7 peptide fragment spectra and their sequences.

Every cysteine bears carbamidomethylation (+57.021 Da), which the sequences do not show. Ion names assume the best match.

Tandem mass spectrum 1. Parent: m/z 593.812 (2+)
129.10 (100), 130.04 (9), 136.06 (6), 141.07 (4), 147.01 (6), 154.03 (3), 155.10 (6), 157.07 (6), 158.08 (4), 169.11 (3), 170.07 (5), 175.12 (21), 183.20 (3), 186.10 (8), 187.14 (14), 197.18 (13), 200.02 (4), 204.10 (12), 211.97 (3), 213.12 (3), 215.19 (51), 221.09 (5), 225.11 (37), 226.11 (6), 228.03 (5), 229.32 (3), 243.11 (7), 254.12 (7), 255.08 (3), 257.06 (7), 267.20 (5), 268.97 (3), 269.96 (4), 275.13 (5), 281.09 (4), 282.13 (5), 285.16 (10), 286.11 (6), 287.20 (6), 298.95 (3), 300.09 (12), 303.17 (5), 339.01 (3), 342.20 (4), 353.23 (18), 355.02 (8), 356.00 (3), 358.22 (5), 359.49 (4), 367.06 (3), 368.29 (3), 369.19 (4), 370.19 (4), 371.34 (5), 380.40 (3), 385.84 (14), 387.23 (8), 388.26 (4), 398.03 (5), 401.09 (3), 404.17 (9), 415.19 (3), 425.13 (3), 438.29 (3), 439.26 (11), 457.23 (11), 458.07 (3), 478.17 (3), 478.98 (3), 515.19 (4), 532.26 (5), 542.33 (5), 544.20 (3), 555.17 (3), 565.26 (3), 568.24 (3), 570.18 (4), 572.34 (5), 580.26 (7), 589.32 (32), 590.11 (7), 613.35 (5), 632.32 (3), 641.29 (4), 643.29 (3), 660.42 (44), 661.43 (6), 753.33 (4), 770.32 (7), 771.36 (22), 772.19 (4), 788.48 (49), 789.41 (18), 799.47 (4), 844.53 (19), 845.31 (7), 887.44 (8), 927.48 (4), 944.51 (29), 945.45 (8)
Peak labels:
m/z 175.12: y1
m/z 303.17: y2
m/z 404.17: y3
m/z 532.26: y4
m/z 589.32: y5
m/z 660.42: y6
m/z 788.48: y7
m/z 887.44: y8
m/z 944.51: y9
m/z 243.11: b2
m/z 300.09: b3
m/z 285.16: y2-18
m/z 387.23: y3-17
m/z 771.36: y7-17
m/z 385.84: y7-18^2+
m/z 225.11: b2-18
m/z 282.13: b3-18
m/z 580.26: b6-18
m/z 215.19: a2
m/z 661.43: y6 M+1
m/z 772.19: y7-17 M+1
m/z 789.41: y7 M+1
m/z 945.45: y9 M+1
Plausible peptides:
  ELGVQAGQTQR (0.99)
Modifications: none | Explained intensity: 45% | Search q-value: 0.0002 | Precursor neutral mass: 1185.609 Da

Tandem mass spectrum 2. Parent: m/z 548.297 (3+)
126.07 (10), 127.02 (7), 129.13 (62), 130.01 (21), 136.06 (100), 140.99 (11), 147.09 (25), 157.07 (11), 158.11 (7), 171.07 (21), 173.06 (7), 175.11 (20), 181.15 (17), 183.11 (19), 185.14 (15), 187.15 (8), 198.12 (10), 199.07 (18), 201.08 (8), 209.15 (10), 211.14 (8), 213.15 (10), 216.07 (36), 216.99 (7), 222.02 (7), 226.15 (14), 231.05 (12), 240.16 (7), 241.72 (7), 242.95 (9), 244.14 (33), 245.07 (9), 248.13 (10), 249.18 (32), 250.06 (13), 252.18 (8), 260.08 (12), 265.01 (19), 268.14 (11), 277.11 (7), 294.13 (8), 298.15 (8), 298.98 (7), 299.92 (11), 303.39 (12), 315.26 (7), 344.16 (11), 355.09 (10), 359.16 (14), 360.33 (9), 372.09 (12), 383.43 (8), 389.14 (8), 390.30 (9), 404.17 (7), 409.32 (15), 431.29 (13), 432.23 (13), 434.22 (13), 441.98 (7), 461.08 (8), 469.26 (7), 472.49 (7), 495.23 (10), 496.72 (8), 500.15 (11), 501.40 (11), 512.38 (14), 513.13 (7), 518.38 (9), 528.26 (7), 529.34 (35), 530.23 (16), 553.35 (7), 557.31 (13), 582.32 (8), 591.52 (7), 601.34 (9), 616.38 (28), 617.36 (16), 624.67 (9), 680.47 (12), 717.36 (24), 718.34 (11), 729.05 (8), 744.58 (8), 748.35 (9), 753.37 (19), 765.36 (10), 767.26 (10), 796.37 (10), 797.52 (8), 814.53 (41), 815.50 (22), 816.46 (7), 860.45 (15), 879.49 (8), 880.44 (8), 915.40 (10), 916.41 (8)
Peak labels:
m/z 175.11: y1
m/z 432.23: y4
m/z 529.34: y5
m/z 616.38: y6
m/z 717.36: y7
m/z 814.53: y8
m/z 344.16: b3
m/z 431.29: b4
m/z 528.26: b5
m/z 157.07: y1-18
m/z 198.12: b2-18
m/z 199.07: b2-17
m/z 216.07: b2 or b4^2+
m/z 530.23: y5 M+1
m/z 718.34: y7 M+1
m/z 815.50: y8 M+1
Plausible peptides:
  SKQSPISTPTSPGSLR (0.99)
Modifications: none | Explained intensity: 23% | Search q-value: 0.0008 | Precursor neutral mass: 1641.869 Da

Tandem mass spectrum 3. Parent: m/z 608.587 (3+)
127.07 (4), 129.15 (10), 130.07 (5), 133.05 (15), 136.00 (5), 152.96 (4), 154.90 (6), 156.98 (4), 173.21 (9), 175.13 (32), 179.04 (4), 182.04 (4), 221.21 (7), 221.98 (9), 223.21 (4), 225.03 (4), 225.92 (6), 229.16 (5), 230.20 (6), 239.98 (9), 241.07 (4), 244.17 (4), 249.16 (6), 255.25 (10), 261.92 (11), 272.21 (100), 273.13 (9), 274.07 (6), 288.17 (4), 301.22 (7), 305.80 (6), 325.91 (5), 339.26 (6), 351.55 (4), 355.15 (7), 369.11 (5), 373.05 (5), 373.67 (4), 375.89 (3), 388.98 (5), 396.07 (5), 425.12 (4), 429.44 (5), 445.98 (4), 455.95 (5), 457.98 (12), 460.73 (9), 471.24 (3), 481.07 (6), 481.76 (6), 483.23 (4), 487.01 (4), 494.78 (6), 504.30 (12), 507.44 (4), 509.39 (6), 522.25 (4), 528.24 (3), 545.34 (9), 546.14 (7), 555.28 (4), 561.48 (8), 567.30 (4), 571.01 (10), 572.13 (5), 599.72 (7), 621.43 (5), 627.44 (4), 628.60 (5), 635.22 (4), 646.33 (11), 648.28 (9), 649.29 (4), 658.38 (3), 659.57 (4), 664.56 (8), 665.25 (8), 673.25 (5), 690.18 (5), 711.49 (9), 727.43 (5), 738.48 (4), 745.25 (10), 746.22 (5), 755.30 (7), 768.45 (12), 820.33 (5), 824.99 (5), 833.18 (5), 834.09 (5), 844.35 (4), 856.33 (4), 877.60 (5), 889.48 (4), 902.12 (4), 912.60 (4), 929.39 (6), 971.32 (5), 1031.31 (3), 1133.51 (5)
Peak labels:
m/z 175.13: y1
m/z 272.21: y2
m/z 545.34: b5
m/z 646.33: b6
m/z 745.25: b7
m/z 255.25: y2-17
m/z 355.15: b3-18
m/z 528.24: b5-17
m/z 230.20: a2
m/z 746.22: b7 M+1
Plausible peptides:
  KEDGDTVCSGPGM(ox)SDPR (0.98)
Modifications: oxidation on M13 | Explained intensity: 27% | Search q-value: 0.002 | Precursor neutral mass: 1822.739 Da

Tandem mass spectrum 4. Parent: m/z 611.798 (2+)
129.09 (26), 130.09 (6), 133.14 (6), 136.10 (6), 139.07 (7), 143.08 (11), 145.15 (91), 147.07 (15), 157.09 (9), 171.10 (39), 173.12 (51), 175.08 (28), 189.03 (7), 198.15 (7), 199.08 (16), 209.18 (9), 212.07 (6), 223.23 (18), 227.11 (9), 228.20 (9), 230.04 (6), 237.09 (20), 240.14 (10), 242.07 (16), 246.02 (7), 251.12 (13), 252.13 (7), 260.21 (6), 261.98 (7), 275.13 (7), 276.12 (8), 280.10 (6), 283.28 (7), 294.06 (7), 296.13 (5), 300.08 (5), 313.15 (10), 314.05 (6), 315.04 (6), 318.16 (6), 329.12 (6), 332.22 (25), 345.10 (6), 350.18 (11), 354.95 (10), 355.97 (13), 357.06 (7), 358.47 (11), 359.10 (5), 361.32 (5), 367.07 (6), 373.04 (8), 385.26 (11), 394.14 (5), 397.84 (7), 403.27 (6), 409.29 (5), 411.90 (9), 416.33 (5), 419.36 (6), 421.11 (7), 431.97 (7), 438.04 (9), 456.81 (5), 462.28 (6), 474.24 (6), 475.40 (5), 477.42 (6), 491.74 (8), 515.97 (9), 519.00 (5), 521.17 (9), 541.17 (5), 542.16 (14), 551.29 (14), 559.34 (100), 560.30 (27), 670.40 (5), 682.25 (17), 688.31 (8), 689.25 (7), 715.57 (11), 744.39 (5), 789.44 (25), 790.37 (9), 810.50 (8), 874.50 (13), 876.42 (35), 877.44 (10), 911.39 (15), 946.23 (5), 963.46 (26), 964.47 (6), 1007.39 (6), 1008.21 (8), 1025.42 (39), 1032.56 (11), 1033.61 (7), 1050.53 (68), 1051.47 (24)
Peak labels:
m/z 175.08: y1
m/z 462.28: y4
m/z 559.34: y5
m/z 688.31: y6
m/z 789.44: y7
m/z 876.42: y8
m/z 963.46: y9
m/z 1050.53: y10
m/z 173.12: b2
m/z 260.21: b3
m/z 157.09: y1-18
m/z 670.40: y6-18
m/z 242.07: b3-18
m/z 329.12: b4-18
m/z 145.15: a2
m/z 560.30: y5 M+1
m/z 790.37: y7 M+1
m/z 877.44: y8 M+1
m/z 964.47: y9 M+1
m/z 1051.47: y10 M+1
Plausible peptides:
  TASSSTEPSISR (0.99)
Modifications: none | Explained intensity: 42% | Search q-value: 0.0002 | Precursor neutral mass: 1221.581 Da

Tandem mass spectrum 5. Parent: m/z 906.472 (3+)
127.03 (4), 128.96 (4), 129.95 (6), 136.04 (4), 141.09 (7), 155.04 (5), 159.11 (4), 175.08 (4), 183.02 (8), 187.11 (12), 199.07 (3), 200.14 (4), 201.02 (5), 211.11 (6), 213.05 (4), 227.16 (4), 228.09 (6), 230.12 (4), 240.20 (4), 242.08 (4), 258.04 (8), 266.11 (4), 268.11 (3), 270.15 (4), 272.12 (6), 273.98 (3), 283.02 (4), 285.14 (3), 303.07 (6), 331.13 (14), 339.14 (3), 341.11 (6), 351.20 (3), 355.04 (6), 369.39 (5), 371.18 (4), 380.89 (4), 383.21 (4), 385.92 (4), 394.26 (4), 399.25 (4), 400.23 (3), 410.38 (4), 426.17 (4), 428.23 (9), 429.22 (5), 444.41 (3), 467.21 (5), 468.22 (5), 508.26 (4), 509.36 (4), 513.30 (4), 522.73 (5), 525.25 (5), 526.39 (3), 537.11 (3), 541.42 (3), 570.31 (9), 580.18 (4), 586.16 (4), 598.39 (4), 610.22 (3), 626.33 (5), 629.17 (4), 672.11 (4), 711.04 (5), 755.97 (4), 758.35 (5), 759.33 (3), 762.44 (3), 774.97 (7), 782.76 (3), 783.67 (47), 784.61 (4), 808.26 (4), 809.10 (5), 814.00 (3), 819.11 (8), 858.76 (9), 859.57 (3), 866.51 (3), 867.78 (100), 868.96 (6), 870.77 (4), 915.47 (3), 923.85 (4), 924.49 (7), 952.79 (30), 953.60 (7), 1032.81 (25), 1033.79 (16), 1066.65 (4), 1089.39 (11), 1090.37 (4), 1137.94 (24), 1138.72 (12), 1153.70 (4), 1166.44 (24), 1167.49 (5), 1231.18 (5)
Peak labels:
m/z 175.08: y1
m/z 272.12: y2
m/z 428.23: y3
m/z 525.25: y4
m/z 783.67: y15^2+
m/z 867.78: y17^2+
m/z 952.79: y19^2+
m/z 1032.81: y20^2+
m/z 1089.39: y21^2+
m/z 1137.94: y22^2+
m/z 1166.44: y23^2+
m/z 187.11: b2
m/z 258.04: b3
m/z 230.12: a3
m/z 858.76: y17-18^2+ or y17-17^2+
Plausible peptides:
  ADAEGPLCGIPAPQGISSLTSAVPRPR (0.99)
Modifications: only the fixed ones | Explained intensity: 44% | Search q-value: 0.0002 | Precursor neutral mass: 2716.394 Da

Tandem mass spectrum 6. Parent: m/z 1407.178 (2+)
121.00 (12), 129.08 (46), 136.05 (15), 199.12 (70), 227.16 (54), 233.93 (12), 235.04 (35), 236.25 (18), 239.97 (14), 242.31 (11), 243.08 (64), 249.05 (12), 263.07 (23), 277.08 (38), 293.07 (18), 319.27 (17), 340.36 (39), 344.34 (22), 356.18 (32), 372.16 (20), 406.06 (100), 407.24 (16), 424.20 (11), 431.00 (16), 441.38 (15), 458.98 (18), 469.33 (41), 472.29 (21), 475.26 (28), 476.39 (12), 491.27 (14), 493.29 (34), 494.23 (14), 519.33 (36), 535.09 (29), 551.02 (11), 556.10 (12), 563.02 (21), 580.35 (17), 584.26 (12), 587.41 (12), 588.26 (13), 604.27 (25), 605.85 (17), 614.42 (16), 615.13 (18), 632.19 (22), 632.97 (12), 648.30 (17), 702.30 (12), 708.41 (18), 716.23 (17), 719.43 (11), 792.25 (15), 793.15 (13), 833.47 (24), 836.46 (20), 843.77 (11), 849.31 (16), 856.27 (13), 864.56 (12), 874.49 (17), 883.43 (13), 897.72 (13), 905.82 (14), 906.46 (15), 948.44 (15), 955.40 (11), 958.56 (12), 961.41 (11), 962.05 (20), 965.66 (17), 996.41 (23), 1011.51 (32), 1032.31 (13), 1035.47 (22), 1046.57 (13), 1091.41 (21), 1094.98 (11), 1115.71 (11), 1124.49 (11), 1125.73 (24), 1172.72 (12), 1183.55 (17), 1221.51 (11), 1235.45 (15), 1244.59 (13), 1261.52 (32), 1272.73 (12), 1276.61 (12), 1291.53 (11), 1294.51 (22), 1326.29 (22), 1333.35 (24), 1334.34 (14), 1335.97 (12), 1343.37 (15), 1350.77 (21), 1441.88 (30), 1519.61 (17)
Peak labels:
m/z 319.27: y3
m/z 719.43: y6
m/z 1011.51: y8
m/z 1124.49: y9
m/z 1261.52: y10
m/z 1519.61: y12
m/z 1350.77: y21^2+
m/z 227.16: b2
m/z 340.36: b3
m/z 469.33: b4
m/z 632.19: b5
m/z 874.49: b7
m/z 129.08: y1-18
m/z 702.30: y6-17
m/z 1244.59: y10-17
m/z 614.42: b5-18
m/z 199.12: a2
m/z 441.38: a4
m/z 1276.61: b10-18 or b20^2+
m/z 1294.51: b10 or y20^2+
m/z 136.05: Y immonium
Plausible peptides:
  LLLEYLEEKYEEHLYERDEGDK (0.99)
Modifications: none | Explained intensity: 26% | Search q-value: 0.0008 | Precursor neutral mass: 2812.341 Da

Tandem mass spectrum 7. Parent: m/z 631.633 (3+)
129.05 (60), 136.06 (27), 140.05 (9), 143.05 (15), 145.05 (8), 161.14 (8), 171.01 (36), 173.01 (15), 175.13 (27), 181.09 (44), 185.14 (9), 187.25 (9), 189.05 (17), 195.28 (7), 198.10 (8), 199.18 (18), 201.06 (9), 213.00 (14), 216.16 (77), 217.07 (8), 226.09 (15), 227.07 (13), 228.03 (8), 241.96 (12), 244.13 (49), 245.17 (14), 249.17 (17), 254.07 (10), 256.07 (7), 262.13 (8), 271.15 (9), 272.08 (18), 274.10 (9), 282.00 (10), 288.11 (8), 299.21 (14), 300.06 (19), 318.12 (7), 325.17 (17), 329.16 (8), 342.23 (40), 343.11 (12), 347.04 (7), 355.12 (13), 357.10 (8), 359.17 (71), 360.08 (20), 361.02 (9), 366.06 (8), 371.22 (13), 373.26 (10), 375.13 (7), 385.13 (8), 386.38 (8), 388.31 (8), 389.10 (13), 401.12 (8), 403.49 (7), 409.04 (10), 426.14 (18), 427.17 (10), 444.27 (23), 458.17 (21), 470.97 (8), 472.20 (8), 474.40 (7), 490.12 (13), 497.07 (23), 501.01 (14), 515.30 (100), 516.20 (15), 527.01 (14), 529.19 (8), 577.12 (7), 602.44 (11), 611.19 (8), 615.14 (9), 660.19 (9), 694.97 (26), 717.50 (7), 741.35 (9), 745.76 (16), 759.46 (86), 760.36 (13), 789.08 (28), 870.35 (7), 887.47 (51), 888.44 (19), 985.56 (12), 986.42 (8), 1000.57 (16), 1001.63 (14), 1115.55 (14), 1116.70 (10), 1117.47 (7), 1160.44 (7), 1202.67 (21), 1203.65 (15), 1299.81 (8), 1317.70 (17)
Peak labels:
m/z 175.13: y1
m/z 262.13: y2
m/z 359.17: y3
m/z 458.17: y4
m/z 515.30: y5
m/z 759.46: y7
m/z 887.47: y8
m/z 444.27: y8^2+
m/z 1000.57: y9
m/z 501.01: y9^2+
m/z 1115.55: y10
m/z 1202.67: y11
m/z 1317.70: y12
m/z 694.97: y13^2+
m/z 745.76: y14^2+
m/z 789.08: y15^2+
m/z 216.16: b2
m/z 342.23: y3-17
m/z 741.35: y7-18
m/z 870.35: y8-17
m/z 198.10: b2-18
m/z 299.21: b3-18
m/z 300.06: b3-17
m/z 244.13: y2-18 or b5-18^2+
m/z 360.08: y3 M+1
m/z 516.20: y5 M+1
m/z 888.44: y8 M+1
m/z 1116.70: y10 M+1
m/z 1203.65: y11 M+1
Plausible peptides:
  SQTSTADSDLKEDGVPSR (0.99)
Modifications: none | Explained intensity: 49% | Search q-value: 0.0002 | Precursor neutral mass: 1891.877 Da

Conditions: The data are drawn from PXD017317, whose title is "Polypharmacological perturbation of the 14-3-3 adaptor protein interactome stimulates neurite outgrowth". The sample comes from Rattus norvegicus. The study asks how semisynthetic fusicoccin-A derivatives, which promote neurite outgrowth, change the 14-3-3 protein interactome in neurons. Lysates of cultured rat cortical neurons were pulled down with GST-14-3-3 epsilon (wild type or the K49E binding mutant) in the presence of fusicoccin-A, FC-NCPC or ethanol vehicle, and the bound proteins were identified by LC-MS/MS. Protease: trypsin. Recorded on Orbitrap Fusion. MS2 resolution: low (0.5 m/z tolerance).